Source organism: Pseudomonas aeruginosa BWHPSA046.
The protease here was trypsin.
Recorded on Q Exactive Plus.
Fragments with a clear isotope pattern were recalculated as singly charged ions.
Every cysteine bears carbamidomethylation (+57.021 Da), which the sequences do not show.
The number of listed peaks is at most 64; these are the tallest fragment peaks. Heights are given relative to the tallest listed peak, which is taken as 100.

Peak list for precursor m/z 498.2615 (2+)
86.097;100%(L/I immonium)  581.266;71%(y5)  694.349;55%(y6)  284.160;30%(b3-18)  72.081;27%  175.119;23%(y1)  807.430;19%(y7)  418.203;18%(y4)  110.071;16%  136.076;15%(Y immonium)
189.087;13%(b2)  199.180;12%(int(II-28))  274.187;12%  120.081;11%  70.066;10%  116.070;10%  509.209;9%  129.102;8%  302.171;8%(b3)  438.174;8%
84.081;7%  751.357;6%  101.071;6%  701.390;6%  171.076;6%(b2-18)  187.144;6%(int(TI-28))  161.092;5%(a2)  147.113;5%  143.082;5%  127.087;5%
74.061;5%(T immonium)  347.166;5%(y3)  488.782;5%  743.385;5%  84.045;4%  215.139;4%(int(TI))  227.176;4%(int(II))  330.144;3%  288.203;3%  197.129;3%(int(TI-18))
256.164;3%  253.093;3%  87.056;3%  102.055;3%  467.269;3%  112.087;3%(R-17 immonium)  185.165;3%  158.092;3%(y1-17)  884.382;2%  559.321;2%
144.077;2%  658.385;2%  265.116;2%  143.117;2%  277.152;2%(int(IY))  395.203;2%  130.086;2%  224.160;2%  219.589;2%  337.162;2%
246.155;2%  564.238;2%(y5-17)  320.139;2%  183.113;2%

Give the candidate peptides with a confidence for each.
STIIYAGDR
Conf.: 99%
Next best: nothing close

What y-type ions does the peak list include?
y1, y3, y4, y5, y6 and y7.

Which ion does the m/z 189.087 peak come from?
The ion b2 accounts for m/z 189.087: the first 2 residues (ST), charge 1+.

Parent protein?
cAMP-activated global transcriptional regulator Vfr (vfr, P55222), residues 29 to 37.

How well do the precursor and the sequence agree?
Compared with the calculated m/z (498.2615), the error amounts to +0.1 ppm.